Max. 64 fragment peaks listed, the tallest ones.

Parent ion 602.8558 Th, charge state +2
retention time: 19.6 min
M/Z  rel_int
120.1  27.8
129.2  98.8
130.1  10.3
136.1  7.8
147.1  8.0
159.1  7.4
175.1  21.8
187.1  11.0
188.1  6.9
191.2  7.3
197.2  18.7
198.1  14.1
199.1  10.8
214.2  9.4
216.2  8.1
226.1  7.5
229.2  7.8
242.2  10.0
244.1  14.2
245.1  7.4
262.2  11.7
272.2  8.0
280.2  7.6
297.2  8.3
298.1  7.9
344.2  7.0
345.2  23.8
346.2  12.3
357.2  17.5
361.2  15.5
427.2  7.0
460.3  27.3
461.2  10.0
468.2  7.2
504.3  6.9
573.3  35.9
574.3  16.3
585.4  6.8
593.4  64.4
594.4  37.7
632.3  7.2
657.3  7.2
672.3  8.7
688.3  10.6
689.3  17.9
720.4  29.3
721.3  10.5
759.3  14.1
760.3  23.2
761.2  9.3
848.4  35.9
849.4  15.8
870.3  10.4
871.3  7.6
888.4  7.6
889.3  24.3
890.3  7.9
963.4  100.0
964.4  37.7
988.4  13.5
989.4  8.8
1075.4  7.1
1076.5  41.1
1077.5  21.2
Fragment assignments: 175.1: y1 +R, 262.2: y2 +S, 361.2: y3 +V, 460.3: y4 +V, 573.3: y5 +L, 720.4: y6 +F, 848.4: y7 +Q, 963.4: y8 +D, 1076.5: y9 +I, 242.2: b2 +KI, 357.2: b3 +D, 632.3: b5 +QF, 244.1: y2-H2O, 344.2: y3-NH3, 468.2: b4-NH3, 214.2: a2, 593.4: precursor-H2O²⁺, 120.1: imm. F, 461.2: y4 M+1, 574.3: y5 M+1, 721.3: y6 M+1, 849.4: y7 M+1, 964.4: y8 M+1, 1077.5: y9 M+1
Top candidate: KIDQFLVVSR, very strong
PTMs: none; Chemical formula: C55H93N15O15; Calculated monoisotopic mass: 1203.6976 Da; Matched intensity: 53%; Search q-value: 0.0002; From protein: Metastasis-associated protein MTA3 (MTA1-like, A0A0B4KG70); Position in protein: 274-283; Organism: Drosophila melanogaster; Neutral mass: 1203.697 Da; Stretches of unproven order: none

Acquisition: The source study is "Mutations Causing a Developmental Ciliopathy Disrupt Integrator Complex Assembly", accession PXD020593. The study covers Drosophila melanogaster and Homo sapiens. The peptides come from proteins digested with trypsin. Instrument = Orbitrap Fusion. Fragment tolerance: 0.5 m/z.